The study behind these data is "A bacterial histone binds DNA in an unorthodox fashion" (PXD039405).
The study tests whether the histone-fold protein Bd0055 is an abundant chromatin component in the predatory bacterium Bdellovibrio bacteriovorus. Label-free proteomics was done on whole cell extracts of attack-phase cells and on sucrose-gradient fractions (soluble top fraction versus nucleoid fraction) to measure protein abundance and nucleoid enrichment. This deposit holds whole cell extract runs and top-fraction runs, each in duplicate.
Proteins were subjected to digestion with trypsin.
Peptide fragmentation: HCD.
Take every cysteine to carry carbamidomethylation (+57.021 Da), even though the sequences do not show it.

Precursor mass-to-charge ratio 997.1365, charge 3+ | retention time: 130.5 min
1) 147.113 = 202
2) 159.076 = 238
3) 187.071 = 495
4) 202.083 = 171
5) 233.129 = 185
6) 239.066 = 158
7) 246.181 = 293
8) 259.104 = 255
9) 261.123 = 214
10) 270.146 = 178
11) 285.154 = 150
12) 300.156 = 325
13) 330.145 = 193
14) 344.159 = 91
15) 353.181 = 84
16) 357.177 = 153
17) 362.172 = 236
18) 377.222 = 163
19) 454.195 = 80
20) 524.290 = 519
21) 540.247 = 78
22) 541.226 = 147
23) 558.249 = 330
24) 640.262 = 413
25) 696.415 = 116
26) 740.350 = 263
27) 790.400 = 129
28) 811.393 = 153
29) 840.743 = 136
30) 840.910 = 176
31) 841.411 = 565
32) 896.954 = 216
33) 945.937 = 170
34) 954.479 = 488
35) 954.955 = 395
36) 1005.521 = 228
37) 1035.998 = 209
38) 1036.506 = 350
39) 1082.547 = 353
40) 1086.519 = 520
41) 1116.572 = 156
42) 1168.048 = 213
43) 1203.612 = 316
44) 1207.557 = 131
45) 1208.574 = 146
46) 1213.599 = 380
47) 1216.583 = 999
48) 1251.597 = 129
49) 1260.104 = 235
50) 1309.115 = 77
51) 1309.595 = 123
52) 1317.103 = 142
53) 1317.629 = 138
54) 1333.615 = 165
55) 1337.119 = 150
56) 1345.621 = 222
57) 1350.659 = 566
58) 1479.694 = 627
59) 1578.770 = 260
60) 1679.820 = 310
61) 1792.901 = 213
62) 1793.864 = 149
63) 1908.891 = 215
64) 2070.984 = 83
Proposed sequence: DAIGNSPYTYDLTVEHMQITTDFMVK
Reliability: 0.99
Modified residues: none
Chemical formula: C132H201N31O44S2
Calculated mass: 2988.3885 Da
Precursor mass error: -0.3 ppm
Matched intensity: 73%
Backbone bonds with an ion: 20 of 25
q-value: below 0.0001
Species: Bdellovibrio bacteriovorus
Measured neutral mass: 2988.388 Da
Peak assignments:
  147.11 y1
  246.18 y2
  377.22 y3
  524.29 y4
  841.41 y7
  1082.55 y9
  1213.60 y10
  1350.66 y11
  1479.69 y12
  1578.77 y13
  1679.82 y14
  1792.90 y15
  896.95 y15^2+
  2070.98 y17
  1036.00 y17^2+
  1086.52 y18^2+
  1168.05 y19^2+
  1216.58 y20^2+
  1260.10 y21^2+
  1317.10 y22^2+
  1345.62 y23^2+
  187.07 b2
  300.16 b3
  357.18 b4
  558.25 b6
  362.17 y6-NH3^2+
  1333.62 y11-NH3
  1207.56 y20-H2O^2+
  1251.60 y21-NH3^2+
  1337.12 y23-NH3^2+
  454.20 b5-NH3
  540.25 b6-H2O
  541.23 b6-NH3
  159.08 a2
  202.08 internal-NS
  233.13 internal-PY-CO
  259.10 internal-GNS
  261.12 internal-PY
  285.15 internal-IGN
  640.26 internal-PYTYD
  1036.51 y17^2+ 13C